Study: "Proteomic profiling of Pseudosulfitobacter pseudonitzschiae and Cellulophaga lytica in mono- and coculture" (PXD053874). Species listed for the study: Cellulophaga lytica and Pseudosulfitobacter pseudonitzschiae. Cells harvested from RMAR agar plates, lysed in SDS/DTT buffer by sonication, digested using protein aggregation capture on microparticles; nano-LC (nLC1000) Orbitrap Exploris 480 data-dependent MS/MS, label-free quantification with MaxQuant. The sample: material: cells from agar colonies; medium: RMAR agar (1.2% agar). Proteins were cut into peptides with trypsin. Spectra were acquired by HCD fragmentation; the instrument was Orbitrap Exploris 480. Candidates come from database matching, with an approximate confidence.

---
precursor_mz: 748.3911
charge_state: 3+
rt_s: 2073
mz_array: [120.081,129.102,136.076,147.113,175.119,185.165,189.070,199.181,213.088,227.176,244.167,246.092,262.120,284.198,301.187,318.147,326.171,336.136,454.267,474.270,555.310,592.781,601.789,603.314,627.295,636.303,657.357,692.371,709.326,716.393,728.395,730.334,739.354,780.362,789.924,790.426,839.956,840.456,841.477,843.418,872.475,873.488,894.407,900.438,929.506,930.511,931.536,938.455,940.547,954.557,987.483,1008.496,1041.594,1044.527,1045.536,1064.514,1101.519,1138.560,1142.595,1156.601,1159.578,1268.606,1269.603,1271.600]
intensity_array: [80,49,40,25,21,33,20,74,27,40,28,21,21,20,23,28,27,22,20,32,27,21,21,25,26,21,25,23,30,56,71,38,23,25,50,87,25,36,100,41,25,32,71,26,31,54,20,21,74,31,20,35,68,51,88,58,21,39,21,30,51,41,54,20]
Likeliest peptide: RELSDELGSNTSILADLQGPK
Match probability: 0.99
Modifications: none; Formula: C94H159N27O36; Theoretical neutral mass: 2242.1441 Da; Matched intensity: 27%; Backbone bonds with an ion: 13 of 20; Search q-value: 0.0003; Protein: Pyruvate kinase (Celly_1256, F0RGQ5); Species: Cellulophaga lytica; Precursor neutral mass: 2242.151 Da
Marked peaks: y1-H2O = 129.10 | y1 = 147.11 | y2 = 244.17 | y3 = 301.19 | b11-H2O²⁺ = 592.78 | b11²⁺ = 601.79 | b12-H2O²⁺ = 636.30 | y6 = 657.36 | y7 = 728.40 | b6 = 730.33 | y8 = 841.48 | b7 = 843.42 | b8 = 900.44 | y9 = 954.56 | b9 = 987.48 | y10 = 1041.59 | b10 = 1101.52 | b12-H2O = 1271.60